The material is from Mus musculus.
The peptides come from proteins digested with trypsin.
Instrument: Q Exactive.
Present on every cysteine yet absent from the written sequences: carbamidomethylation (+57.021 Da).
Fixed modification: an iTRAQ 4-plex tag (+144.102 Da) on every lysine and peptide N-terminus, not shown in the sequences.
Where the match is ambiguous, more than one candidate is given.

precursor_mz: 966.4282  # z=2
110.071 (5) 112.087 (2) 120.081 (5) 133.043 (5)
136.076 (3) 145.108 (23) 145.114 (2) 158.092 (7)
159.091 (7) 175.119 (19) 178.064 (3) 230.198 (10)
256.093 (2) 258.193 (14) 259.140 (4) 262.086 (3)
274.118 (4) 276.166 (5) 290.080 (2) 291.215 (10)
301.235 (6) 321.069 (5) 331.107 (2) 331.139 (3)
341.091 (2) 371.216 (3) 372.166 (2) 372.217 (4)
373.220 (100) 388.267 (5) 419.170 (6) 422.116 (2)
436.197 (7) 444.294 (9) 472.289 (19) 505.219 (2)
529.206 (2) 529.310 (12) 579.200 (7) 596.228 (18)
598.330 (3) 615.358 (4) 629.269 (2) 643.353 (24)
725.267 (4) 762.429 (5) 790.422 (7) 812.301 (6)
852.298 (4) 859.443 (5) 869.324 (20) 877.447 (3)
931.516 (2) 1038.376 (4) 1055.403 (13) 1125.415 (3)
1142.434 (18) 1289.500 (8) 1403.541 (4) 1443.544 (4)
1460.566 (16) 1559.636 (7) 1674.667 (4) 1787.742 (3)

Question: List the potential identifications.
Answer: {"LDVGNFSWGSECCTR": "high"}

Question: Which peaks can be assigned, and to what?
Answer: b2 (373.220), b5 (643.353), intact tag (145.108), y7 (869.324), y1 (175.119), b3 (472.289), y9 (1142.434), y4 (596.228), y12 (1460.566), b1 (258.193), y8 (1055.403), b4 (529.310), a1 (230.198), a3 (444.294), y10 (1289.500), y13 (1559.636), y4-NH3 (579.200), b6 (790.422), y3 (436.197), y1-NH3 (158.092), imm. W (159.091), y3-NH3 (419.170), y6 (812.301), imm. F (120.081), internal CC (321.069), b7-H2O (859.443), imm. C(cam) (133.043), a6 (762.429), y2 (276.166), y14 (1674.667), y2-NH3 (259.140), y7-NH3 (852.298), a5 (615.358), y8-NH3 (1038.376), y11 (1403.541), y5 (725.267), internal SW (274.118), y12-NH3 (1443.544), internal SWG (331.139), b7 (877.447), internal CT (262.086), y9-NH3 (1125.415), imm. R-NH3 (112.087), internal CCT (422.116), internal EC (290.080)

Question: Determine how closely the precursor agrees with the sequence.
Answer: Calculated m/z: 966.4285; error: -0.3 ppm.

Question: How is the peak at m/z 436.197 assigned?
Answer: m/z 436.197 corresponds to y3, i.e. the last 3 residues (CTR), charge 1+.